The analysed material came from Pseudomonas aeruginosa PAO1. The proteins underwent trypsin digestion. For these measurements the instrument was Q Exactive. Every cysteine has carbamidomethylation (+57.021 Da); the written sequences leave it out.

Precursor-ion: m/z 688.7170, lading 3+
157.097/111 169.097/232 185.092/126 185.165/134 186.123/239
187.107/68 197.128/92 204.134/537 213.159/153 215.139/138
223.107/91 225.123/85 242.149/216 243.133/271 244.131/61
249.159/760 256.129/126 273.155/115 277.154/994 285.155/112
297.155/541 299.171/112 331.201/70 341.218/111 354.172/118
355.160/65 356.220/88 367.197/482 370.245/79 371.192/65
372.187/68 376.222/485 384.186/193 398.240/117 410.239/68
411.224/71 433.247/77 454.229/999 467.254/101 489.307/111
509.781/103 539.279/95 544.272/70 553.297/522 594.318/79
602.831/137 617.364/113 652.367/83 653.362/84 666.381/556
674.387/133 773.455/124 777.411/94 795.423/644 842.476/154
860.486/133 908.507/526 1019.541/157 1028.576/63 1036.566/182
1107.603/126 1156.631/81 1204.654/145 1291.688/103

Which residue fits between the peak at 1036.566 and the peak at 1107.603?
Gap of 71.037 observed, consistent with residue mass 71.037 for alanine (A).

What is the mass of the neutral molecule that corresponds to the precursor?
2063.129 Da [(m/z − 1.00728) × 3].

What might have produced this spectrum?
YLVLQGVSPAQLELVSYGK
Probability: 99%
Competing matches: none

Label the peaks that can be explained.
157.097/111 [int GV] 169.097/232 [int PA] 185.092/126 [int SP] 185.165/134 [int LV-CO] 186.123/239 [y2-H2O]
187.107/68 [y2-NH3] 197.128/92 [none] 204.134/537 [y2] 213.159/153 [int LV] 215.139/138 [int LE-CO]
223.107/91 [none] 225.123/85 [int LE-H2O] 242.149/216 [int LQ] 243.133/271 [int LE] 244.131/61 [int GVS]
249.159/760 [a2] 256.129/126 [int SPA] 273.155/115 [none] 277.154/994 [b2] 285.155/112 [int QGV]
297.155/541 [int PAQ] 299.171/112 [int LQG] 331.201/70 [none] 341.218/111 [int VLQ] 354.172/118 [none]
355.160/65 [none] 356.220/88 [int LEL] 367.197/482 [y3] 370.245/79 [none] 371.192/65 [int QLE]
372.187/68 [int QGVS] 376.222/485 [b3] 384.186/193 [int SPAQ] 398.240/117 [int VLQG] 410.239/68 [int PAQL]
411.224/71 [none] 433.247/77 [none] 454.229/999 [y4] 467.254/101 [none] 489.307/111 [b4]
509.781/103 [y9-H2O^2] 539.279/95 [int PAQLE] 544.272/70 [none] 553.297/522 [y5] 594.318/79 [y11-NH3^2]
602.831/137 [y11^2] 617.364/113 [b5] 652.367/83 [int PAQLEL] 653.362/84 [none] 666.381/556 [y6]
674.387/133 [b6] 773.455/124 [b7] 777.411/94 [y7-H2O] 795.423/644 [y7] 842.476/154 [b8-H2O]
860.486/133 [b8] 908.507/526 [y8] 1019.541/157 [y9-NH3] 1028.576/63 [b10] 1036.566/182 [y9]
1107.603/126 [y10] 1156.631/81 [b11] 1204.654/145 [y11] 1291.688/103 [y12]